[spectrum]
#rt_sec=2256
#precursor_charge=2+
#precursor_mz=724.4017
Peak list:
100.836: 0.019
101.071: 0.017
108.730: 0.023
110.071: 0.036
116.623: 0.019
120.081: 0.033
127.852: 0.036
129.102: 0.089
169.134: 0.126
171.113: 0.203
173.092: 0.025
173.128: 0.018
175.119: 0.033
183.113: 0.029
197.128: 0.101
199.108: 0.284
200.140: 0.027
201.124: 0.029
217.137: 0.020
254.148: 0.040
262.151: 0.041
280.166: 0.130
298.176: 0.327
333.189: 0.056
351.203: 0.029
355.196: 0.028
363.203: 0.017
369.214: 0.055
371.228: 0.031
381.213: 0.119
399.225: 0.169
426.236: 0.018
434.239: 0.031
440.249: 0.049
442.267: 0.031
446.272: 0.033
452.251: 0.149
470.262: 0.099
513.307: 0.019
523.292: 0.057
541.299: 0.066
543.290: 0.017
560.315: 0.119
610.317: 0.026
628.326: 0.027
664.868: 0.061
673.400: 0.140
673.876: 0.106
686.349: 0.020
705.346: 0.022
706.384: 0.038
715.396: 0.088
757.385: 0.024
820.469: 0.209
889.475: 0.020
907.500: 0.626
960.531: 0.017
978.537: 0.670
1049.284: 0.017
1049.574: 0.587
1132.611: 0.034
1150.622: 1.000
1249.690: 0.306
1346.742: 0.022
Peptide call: TPVTAASFLNLASR - very strong, 99%
Calculated mass: 1446.7831 Da
Error: +4.0 ppm
Bonds covered: 13 of 13
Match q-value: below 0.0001
Protein: Peptidyl-prolyl cis-trans isomerase (Amuc_1026, B2UQW7)
Taxon: Akkermansia muciniphila
Precursor neutral mass: 1446.789 Da
Labelled peaks: 120.081: immonium F; 169.134: internal-PV-28; 171.113: a2; 173.092: internal-TA; 173.128: internal-VT-28; 175.119: y1; 183.113: internal-VT-18; 197.128: internal-PV; 199.108: b2; 201.124: internal-VT; 262.151: y2; 280.166: b3-18; 298.176: b3; 333.189: y3; 369.214: internal-PVTA; 371.228: a4; 381.213: b4-18; 399.225: b4; 440.249: internal-PVTAA; 442.267: a5; 446.272: y4; 452.251: b5-18; 470.262: b5; 513.307: a6; 523.292: b6-18; 541.299: b6; 543.290: y5-17; 560.315: y5; 610.317: b7-18; 628.326: b7; 664.868: y13-18^2+; 673.400: y6; 673.876: y13^2+; 715.396: p-18^2+; 757.385: b8-18; 820.469: y7; 907.500: y8; 960.531: y9-18; 978.537: y9; 1049.574: y10; 1132.611: y11-18; 1150.622: y11; 1249.690: y12; 1346.742: y13

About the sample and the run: Organism of origin: Akkermansia muciniphila ATCC BAA-835. Conditions of this sample: strain: MucT (ATCC BAA-835); material: cells; medium: basal medium; treatment: vehicle control; time: 21 h. Proteolysis: trypsin. How were the spectra acquired? On Orbitrap Exploris 480, using HCD.